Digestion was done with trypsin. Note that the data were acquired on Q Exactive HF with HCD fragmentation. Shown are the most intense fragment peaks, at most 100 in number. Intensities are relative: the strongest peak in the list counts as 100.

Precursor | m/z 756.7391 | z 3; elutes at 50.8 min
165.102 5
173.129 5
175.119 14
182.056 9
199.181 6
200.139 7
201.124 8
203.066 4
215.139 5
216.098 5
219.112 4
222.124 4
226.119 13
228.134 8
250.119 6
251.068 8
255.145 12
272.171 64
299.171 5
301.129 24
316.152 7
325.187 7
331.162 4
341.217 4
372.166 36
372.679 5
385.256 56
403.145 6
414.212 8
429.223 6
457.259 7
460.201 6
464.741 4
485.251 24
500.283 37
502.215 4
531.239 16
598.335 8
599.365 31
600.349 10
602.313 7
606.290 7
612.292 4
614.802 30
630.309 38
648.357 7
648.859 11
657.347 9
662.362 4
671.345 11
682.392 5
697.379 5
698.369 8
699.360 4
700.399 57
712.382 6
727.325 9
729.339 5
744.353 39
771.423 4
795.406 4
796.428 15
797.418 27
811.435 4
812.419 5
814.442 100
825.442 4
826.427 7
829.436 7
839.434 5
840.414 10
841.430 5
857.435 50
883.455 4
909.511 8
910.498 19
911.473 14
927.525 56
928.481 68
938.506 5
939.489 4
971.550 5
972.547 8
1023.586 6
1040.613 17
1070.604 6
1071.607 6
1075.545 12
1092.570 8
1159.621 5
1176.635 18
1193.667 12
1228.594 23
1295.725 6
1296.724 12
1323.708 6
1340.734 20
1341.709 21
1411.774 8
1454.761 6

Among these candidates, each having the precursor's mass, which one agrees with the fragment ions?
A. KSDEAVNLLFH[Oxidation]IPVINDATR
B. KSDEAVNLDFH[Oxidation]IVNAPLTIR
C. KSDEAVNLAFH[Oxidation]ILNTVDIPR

Answer: C (KSDEAVNLAFH[Oxidation]ILNTVDIPR).

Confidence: good, 90%
Explained peaks: 175.119 (y1) | 272.171 (y2) | 385.256 (y3) | 500.283 (y4) | 700.399 (y6) | 814.442 (y7) | 927.525 (y8) | 1040.613 (y9) | 1193.667 (y10) | 1340.734 (y11) | 1411.774 (y12) | 331.162 (b3) | 460.201 (b4) | 531.239 (b5) | 630.309 (b6) | 744.353 (b7) | 372.679 (b7^2) | 857.435 (b8) | 429.223 (b8^2) | 928.481 (b9) | 464.741 (b9^2) | 1075.545 (b10) | 1228.594 (b11) | 614.802 (b11^2) | 671.345 (b12^2) | 1454.761 (b13) | 255.145 (y2-NH3) | 682.392 (y6-H2O) | 796.428 (y7-H2O) | 797.418 (y7-NH3) | 909.511 (y8-H2O) | 910.498 (y8-NH3) | 1023.586 (y9-NH3) | 1176.635 (y10-NH3) | 1323.708 (y11-NH3) | 662.362 (y11-NH3^2) | 697.379 (y12-H2O^2) | 811.435 (y14-NH3^2) | 727.325 (b7-NH3) | 839.434 (b8-H2O) | 840.414 (b8-NH3) | 606.290 (b11-NH3^2) | 826.427 (b15-H2O^2) | 602.313 (a6) | 829.436 (a8) | 173.129 (internal-TV-CO) | 200.139 (internal-NL-CO) | 201.124 (internal-TV) | 203.066 (internal-SD) | 216.098 (internal-NT) | 219.112 (internal-AF) | 228.134 (internal-NL) | 299.171 (internal-NLA) | 301.129 (internal-FH[Oxidation]) | 316.152 (internal-TVD) | 341.217 (internal-ILN) | 372.166 (internal-AFH[Oxidation]) | 403.145 (internal-SDEA) | 414.212 (internal-FH[Oxidation]I) | 485.251 (internal-LAFH[Oxidation])